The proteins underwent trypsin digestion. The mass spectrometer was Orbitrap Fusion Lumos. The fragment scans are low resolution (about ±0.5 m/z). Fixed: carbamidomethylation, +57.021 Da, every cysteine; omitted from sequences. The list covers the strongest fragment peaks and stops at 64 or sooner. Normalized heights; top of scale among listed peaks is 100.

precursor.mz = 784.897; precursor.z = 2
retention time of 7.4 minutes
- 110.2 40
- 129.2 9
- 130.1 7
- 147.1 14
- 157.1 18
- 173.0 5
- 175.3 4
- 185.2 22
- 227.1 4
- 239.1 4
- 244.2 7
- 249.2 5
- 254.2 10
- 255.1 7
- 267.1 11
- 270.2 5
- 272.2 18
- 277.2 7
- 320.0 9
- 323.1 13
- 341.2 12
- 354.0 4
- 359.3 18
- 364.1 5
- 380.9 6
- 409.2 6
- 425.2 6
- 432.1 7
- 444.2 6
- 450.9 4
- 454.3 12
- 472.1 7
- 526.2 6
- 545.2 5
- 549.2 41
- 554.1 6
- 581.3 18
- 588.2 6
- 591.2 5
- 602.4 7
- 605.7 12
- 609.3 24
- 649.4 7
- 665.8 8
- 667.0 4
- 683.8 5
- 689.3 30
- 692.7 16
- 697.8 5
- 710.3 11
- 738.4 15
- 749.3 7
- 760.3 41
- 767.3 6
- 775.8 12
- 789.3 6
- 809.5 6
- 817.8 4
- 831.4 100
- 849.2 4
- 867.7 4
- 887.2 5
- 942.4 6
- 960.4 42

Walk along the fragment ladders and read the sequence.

The precursor, m/z 784.897 with charge state 2+, has neutral mass 1567.779 Da.

y-ion series, C-terminus onward, starting at 19.018 (water plus a proton):
y1 175.3: +156.3 = R
y3 432.1: +256.8 = a gap, perhaps A + W, or C(+57.02) + P, or E + K/Q, or R + T
y4 545.2: +113.1 = L/I
y5 602.4: +57.2 = G
y6 689.3: +86.9 = S
y7 760.3: +71.0 = A
y8 831.4: +71.1 = A
y9 960.4: +129.0 = E
Gap between the last y ion and the whole peptide (MH+): 608.4 = residues not identified by this step

The b series is read from the N-terminus and starts from a proton (1.007):
b2 185.2: +184.2 = a gap, perhaps A + L/I, or P + S
b4 359.3: +174.1 = a mass that would fit S + S
b6 609.3: +250.0 = a gap, perhaps H + L/I, or S + Y
b7 738.4: +129.1 = E
b8 809.5: +71.1 = A

These steps get as far as [184.2][174.1][250.0]EAASGL[256.8]R, leaving the gaps open. L is written for L/I.

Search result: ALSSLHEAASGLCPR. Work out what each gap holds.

The gap of 184.2 is AL, calculated 184.121.
The gap of 174.1 is SS, calculated 174.064.
The gap of 250.0 is LH, calculated 250.143.
The gap of 256.8 is C[Carbamidomethyl]P, calculated 257.083.
The peptide's calculated mass is 1567.778 Da.

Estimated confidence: very high
Ions assigned:
175.3 y1+
432.1 y3+
545.2 y4+
602.4 y5+
689.3 y6+
760.3 y7+
831.4 y8+
960.4 y9+
549.2 y10++
605.7 y11++
185.2 b2+
359.3 b4+
609.3 b6+
738.4 b7+
809.5 b8+
942.4 y9-H2O+
341.2 b4-H2O+
454.3 b5-H2O+
244.2 a3+
444.2 a5+
581.3 a6+
157.1 a2+ or y1-H2O+
254.2 b3-H2O+ or y2-H2O+
272.2 y2+ or b3+
775.8 precursor-H2O++
110.2 imm(H)